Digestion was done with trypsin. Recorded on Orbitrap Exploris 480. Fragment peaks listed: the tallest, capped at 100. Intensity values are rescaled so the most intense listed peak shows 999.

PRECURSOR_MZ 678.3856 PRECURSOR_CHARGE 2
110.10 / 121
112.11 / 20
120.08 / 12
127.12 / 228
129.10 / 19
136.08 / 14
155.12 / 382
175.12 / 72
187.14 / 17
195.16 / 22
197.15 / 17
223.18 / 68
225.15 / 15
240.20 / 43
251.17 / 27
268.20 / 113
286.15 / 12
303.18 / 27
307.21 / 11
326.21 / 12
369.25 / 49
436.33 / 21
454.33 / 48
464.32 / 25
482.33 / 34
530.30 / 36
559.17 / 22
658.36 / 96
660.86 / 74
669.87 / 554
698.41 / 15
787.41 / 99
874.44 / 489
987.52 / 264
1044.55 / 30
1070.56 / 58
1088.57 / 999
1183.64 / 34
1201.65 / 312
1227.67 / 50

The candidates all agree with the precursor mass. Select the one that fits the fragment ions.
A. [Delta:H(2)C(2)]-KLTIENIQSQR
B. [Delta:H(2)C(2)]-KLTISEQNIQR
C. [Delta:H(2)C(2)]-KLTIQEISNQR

B
Count the b and y ions that match: 10 for A, 13 for B and 10 for C.

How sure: 0.90
Matched peaks:
1088.57  y9
669.87  parent-NH3++
874.44  y7
155.12  b1
1201.65  y10
987.52  y8
127.12  a1
268.20  b2
787.41  y6
658.36  y5
175.12  y1
1070.56  y9-H2O
369.25  b3
1183.64  y10-H2O
482.33  b4
251.17  b2-NH3
303.18  y2
464.32  b4-H2O
698.41  b6
286.15  y2-NH3